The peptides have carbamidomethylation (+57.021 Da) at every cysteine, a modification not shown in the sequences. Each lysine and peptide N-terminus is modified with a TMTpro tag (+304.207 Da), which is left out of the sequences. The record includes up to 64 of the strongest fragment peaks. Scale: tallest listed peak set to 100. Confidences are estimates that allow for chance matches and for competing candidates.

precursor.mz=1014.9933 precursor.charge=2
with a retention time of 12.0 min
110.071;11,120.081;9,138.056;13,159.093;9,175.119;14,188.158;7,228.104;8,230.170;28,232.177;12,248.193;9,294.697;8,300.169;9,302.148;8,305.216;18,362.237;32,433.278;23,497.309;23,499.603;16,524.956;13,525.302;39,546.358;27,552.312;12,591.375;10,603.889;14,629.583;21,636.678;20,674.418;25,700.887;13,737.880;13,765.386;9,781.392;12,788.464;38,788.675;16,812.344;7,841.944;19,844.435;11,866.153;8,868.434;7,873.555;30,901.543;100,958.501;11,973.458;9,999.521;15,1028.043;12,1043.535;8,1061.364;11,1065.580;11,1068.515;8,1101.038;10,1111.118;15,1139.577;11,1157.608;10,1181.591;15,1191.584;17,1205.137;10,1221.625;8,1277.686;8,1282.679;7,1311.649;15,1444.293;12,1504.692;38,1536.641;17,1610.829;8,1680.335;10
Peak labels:
  175.119 y1
  973.458 y7
  1504.692 y12
  362.237 b1
  525.302 b2
  1139.577 b8-H2O
  497.309 a2
  120.081 imm(F)
  305.216 tag ion
Putative peptide: GYPSEFATYLNFCR (90%)
Modifications: only the fixed ones; Error: -0.8 ppm; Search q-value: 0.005; From protein: Casein kinase I isoform delta (CSNK1D, P48730); Location: 243-256; Protein's organism: Homo sapiens; Precursor neutral mass: 2027.972 Da

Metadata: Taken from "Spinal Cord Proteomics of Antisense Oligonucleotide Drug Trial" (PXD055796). The sample was obtained from Homo sapiens. Experimental condition: run type: fraction series; material: spinal cord tissue; extract: high-pH reversed-phase peptide fraction; fraction: 06. Digest: trypsin. Precursors were fragmented using HCD; instrument: Orbitrap Astral.